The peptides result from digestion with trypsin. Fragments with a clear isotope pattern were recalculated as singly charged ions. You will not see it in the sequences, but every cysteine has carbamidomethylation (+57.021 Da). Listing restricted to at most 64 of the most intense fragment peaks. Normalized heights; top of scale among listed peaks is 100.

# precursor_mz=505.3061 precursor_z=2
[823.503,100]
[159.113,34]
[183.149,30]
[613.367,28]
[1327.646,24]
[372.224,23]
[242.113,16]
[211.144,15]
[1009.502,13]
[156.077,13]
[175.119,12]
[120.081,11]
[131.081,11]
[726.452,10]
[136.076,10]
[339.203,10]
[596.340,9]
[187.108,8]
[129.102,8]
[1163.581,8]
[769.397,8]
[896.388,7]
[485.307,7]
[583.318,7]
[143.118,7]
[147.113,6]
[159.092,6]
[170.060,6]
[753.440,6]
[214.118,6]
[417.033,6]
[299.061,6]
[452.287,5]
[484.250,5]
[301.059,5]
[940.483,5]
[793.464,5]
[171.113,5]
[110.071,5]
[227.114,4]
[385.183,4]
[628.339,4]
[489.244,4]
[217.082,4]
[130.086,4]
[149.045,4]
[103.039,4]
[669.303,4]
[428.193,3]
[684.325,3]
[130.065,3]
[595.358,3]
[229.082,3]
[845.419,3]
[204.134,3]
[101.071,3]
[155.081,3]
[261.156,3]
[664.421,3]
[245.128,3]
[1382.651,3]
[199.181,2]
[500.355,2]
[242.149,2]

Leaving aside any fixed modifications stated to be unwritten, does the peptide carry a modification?
No, nothing to report.

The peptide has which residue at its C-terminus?
Lysine (K).

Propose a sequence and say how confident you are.
1. SVPIQLPAGK - 99%

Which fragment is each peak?
101.07,imm Q
129.10,y1-H2O
130.09,y1-NH3
147.11,y1
159.11,a2
187.11,b2
204.13,y2
339.20,internal-PIQ
372.22,y4
452.29,internal-PIQL
485.31,y5
596.34,y6-NH3
613.37,y6
726.45,y7
823.50,y8

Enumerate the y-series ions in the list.
y1, y2, y4, y5, y6, y7 and y8.

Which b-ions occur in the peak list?
b2.